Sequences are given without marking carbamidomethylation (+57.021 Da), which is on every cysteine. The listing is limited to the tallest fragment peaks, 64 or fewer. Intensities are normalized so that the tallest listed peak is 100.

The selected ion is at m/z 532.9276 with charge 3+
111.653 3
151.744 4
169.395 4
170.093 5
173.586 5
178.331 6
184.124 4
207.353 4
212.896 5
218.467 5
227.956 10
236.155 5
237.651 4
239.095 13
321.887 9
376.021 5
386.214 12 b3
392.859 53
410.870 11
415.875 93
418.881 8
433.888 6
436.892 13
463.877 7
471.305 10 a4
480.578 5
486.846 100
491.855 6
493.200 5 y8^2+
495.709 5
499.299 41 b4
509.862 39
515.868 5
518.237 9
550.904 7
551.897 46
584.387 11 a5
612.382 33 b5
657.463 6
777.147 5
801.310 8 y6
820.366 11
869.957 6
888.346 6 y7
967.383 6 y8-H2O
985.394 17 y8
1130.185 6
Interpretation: RQTILPSCSYEDK
Match confidence: 0.90
Alternatives: none found
Share of listed intensity explained: 22%; From protein: GDNF family receptor alpha-2 (GFRA2, O00451); Protein positions: 234-246; Organism: Homo sapiens; Order not fixed by the main ion series: R1-T3, C8-K13

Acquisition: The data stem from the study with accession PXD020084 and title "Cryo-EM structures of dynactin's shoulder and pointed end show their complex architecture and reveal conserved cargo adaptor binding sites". Material from Homo sapiens was analysed. Structural study of the dynactin complex combining cryo-EM with crosslinking mass spectrometry to build models of the shoulder and pointed end. Purified dynactin was crosslinked with BS3, digested, and crosslinked peptides were enriched by strong cation exchange and size exclusion chromatography fractionation before LC-MS/MS; crosslinks support subunit assignment. Experimental condition: run type: fraction series; material: purified dynactin complex from brain; treatment: BS3 crosslinking; dose: 1.5 mM BS3; time: 2 hours crosslinking at 4 °C; extract: strong cation exchange crosslink enrichment; fraction: SCX fractions 18-19. The protease here was trypsin. Data acquired on Orbitrap Fusion Lumos.